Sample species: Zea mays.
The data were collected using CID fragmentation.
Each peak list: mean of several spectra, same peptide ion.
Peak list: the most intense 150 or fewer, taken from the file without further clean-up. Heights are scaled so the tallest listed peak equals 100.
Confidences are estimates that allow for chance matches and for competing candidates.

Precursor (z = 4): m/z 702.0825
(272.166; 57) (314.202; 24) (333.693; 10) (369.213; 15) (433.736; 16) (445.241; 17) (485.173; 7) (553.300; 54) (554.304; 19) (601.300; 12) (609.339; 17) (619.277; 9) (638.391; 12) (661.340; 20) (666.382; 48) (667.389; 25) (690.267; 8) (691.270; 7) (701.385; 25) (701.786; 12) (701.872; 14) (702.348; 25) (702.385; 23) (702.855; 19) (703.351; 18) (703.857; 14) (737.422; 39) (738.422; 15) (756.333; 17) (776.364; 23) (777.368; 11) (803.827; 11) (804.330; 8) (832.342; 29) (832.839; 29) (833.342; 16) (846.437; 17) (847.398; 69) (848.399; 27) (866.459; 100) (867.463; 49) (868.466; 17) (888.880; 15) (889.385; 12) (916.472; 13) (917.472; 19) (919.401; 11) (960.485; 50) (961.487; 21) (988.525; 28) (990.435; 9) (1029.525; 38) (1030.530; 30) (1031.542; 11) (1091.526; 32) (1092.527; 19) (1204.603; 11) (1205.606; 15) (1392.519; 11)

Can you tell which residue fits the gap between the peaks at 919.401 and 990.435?
Delta = 71.034; match: alanine (A) (residue mass 71.037).

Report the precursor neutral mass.
It is 2804.301 Da, since (m/z − 1.00728) × 4 gives that value.

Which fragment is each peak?
272.166: y2 +PR
619.277: y5 +MTD
756.333: y6 +H
919.401: y7 +Y
990.435: y8 +A
690.267: y11²⁺ +NC[Carbamidomethyl]D
803.827: y14²⁺ +GAV
832.342: y15²⁺ +G
888.880: y16²⁺ +L
553.300: b5
666.382: b6 +I
333.693: b6²⁺
737.422: b7 +A
369.213: b7²⁺
866.459: b8 +E
433.736: b8²⁺
1029.525: b9 +Y
638.391: a6
485.173: int HMTD
554.304: b5 13C
667.389: b6 13C
738.422: b7 13C
804.330: y14²⁺ 13C
832.839: y15²⁺ 13C
833.342: y15²⁺ 13C2
867.463: b8 13C
868.466: b8 13C2
889.385: y16²⁺ 13C
1030.530: b9 13C
1031.542: b9 13C2

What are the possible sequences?
RDAPIIAEYLGGAVNC[Carbamidomethyl]DAYHMTDPR
How sure: firm, 99%
Other contenders: none found

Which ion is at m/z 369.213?
The ion observed at m/z 369.213 is b7²⁺. It represents the first 7 residues (RDAPIIA), charge 2+.

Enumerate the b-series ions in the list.
b5, b6, b7, b8 and b9.

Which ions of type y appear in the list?
y2, y5, y6, y7, y8, y11, y14, y15 and y16.

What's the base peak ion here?
Peak m/z 866.459 -> b8: the first 8 residues (RDAPIIAE), charge 1+.